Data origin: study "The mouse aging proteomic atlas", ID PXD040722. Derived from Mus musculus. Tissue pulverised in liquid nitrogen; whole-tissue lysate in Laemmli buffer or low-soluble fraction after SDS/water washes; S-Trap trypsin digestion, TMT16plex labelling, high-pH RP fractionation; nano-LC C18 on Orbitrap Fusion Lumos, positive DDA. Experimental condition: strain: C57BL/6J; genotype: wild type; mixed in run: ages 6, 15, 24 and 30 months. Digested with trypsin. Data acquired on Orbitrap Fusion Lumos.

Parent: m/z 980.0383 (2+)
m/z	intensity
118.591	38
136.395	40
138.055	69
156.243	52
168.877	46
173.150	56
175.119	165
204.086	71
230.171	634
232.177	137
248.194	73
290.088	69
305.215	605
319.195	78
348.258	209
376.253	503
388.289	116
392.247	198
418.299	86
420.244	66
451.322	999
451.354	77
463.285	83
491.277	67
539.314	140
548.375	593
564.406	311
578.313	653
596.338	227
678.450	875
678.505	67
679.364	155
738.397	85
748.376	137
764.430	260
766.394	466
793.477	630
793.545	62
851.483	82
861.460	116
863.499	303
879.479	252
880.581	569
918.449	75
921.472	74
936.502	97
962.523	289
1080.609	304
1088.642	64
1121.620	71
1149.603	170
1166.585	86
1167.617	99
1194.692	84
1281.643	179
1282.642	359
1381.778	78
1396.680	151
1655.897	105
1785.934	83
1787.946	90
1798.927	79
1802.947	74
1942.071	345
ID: [TMTpro]-ASDTSITWN[Deamidated]NLK[TMTpro]
ID confidence: 0.99
Modified residues: a TMTpro tag on the N-terminus, deamidation on N9 and a TMTpro tag on K12
Monoisotopic mass: 1958.0606 Da
Share of listed intensity explained: 52%
Backbone bonds with an ion: 10 of 11
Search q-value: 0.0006
Peaks accounted for: 451.32 (y1+), 678.45 (y3+), 578.31 (b3+), 793.48 (y4+), 305.22 (intact tag), 376.25 (b1+), 766.39 (b5+), 564.41 (y2+), 1080.61 (y6+), 962.52 (b7-H2O+), 879.48 (b6+), 348.26 (a1+), 1281.64 (b9+), 679.36 (b4+), 748.38 (b5-H2O+), 861.46 (b6-H2O+), 738.40 (a5+), 463.29 (b2+), 851.48 (a6+), 1381.78 (y9+)